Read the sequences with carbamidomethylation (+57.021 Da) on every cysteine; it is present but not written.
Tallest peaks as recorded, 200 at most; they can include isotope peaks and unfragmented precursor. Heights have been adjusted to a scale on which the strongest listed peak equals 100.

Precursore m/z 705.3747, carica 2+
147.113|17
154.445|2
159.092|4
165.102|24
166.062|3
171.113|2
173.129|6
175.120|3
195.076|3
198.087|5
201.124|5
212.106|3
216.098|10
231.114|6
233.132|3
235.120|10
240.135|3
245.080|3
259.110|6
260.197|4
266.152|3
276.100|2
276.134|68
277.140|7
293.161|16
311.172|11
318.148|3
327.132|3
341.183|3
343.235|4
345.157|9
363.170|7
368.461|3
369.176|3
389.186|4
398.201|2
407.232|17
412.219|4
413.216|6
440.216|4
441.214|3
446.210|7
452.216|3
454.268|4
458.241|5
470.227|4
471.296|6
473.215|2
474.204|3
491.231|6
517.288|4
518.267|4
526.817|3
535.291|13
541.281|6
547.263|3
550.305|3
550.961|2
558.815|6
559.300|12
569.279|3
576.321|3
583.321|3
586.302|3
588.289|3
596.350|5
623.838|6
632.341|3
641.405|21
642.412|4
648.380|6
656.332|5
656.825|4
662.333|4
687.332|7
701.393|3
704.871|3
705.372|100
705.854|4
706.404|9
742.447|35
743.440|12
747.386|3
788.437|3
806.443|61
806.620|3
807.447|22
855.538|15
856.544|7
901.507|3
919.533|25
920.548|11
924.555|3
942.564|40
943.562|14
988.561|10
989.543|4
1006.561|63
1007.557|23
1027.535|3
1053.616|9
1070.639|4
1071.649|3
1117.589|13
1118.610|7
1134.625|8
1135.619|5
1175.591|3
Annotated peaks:
147.11: y1
260.20: y2
407.23: y3
535.29: y4
648.38: y5
806.44: y7
919.53: y8
1006.56: y9
1134.63: y10
276.13: b3
491.23: b5
343.24: y3-CH4SO
471.30: y4-CH4SO
518.27: y4-NH3
742.45: y7-CH4SO
788.44: y7-H2O
942.56: y9-CH4SO
988.56: y9-H2O
989.54: y9-NH3
1117.59: y10-NH3
558.82: y10-H2O++
559.30: y10-NH3++
632.34: y11-H2O++
473.22: b5-H2O
474.20: b5-NH3
586.30: b6-H2O
705.37: parent++
171.11: internal GL
173.13: internal SL-CO
198.09: internal QS-H2O
201.12: internal SL
216.10: internal QS
276.10: internal QM[Oxidation]
345.16: internal FQS-H2O
363.17: internal FQS
389.19: internal LQM[Oxidation]
446.21: internal GLQM[Oxidation]
277.14: b3 iso1
807.45: y7 iso1
943.56: y9-CH4SO iso1
1007.56: y9 iso1
1135.62: y10 iso1
Plausible peptides:
  GAFQSLTGLQM[Oxidation]LK - confident, 99%
Chemical formula: C62H104N16O19S; Monoisotopic mass: 1408.7384 Da; Precursor neutral mass: 1408.735 Da

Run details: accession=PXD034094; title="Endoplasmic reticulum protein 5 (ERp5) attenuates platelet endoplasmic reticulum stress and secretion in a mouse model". The sample material stems from Mus musculus. The study asks how loss of the intracellular protein disulphide isomerase ERp5 (Pdia6) affects platelet ER stress and secretion, using mice with a platelet-specific ERp5 knockout (Pf4Cre+/ERp5fl/fl) and wild-type controls. Platelet lysates and thrombin-activated releasates were profiled by label-free proteomics. Conditions of this sample: genotype: wild type; material: platelet releasate; treatment: thrombin 0.5 U/ml; time: 5 min; sex: male. Digested with trypsin. The instrument was Q Exactive HF, and the fragmentation method was HCD.